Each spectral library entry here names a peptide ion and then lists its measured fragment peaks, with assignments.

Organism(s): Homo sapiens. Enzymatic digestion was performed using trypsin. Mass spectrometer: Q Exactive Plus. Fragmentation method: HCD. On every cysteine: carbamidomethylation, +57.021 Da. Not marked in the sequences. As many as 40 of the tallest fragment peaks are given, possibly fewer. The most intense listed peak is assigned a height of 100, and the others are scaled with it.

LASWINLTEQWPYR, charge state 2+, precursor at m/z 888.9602
120.081 (100.0) / 1206.588 (60.7) (y9) / 159.091 (53.3) (imm(W)) / 979.460 (45.7) (y7) / 175.119 (44.2) (y1) / 435.234 (42.2) (y3) / 110.071 (39.6) / 136.076 (34.1) (imm(Y)) / 1319.676 (33.6) (y10) / 129.102 (33.5)
147.113 (29.2) / 274.119 (26.7) (internal SW) / 215.139 (24.7) (internal LT) / 1092.550 (22.7) (y8) / 157.133 (21.0) (a2) / 878.414 (20.9) (y6) / 101.071 (20.6) (imm(Q)) / 185.128 (20.4) (b2) / 1225.609 (18.4) / 440.229 (16.9) (b4-H2O)
621.314 (16.5) (y4) / 430.246 (16.1) / 246.124 (15.4) (internal SW-CO) / 130.086 (15.4) / 749.378 (13.8) (y5) / 130.065 (12.9) / 197.128 (12.7) (internal LT-H2O) / 243.132 (12.4) / 201.123 (12.1) / 254.149 (11.7) (b3-H2O)
199.180 (11.6) / 183.149 (11.6) / 228.133 (11.3) (internal IN) / 143.118 (11.0) / 187.144 (10.8) (internal LT-CO) / 272.161 (10.3) (b3) / 104.053 (9.9) / 361.194 (9.6) / 418.205 (9.6) (y3-NH3) / 171.113 (9.5)
ID confidence: 99%